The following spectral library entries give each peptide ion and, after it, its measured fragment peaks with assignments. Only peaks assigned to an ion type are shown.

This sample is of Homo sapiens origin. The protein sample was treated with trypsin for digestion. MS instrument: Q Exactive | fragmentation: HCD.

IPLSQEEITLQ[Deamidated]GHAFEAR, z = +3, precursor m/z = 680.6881
110.072 262 immonium H
175.120 149 y_1+
183.150 999 a_2+
187.145 314 int(IT-CO)
211.145 724 b_2+
215.140 115 int(IT)
216.099 151 int(SQ)
246.157 436 y_2+
298.176 156 int(PLS)
345.144 94 int(SQE)
365.687 184 y_6++
369.142 173 int(QEE-H2O)
387.152 125 int(QEE)
394.196 149 y_7++
458.720 82 y_8++
474.183 149 int(SQEE)
522.268 256 y_4+
565.786 169 y_10++
593.307 494 y_5+
642.994 874 y_17+++
684.323 155 int(PLSQEE)
686.856 139 y_12++
730.367 239 y_6+
751.374 256 y_13++
787.389 837 y_7+
797.407 273 b_7+
806.890 150 y_14-NH3++
815.397 146 y_14++
849.917 86 y_15-H2O++
850.404 85 y_15-NH3++
858.918 874 y_15++
910.493 82 b_8+
915.457 295 y_16++
916.434 786 y_8+
963.989 221 y_17++
993.528 131 b_9-H2O+
1029.515 438 y_9+
1130.566 801 y_10+
1243.649 275 y_11+
1372.702 166 y_12+
Conf.: near certain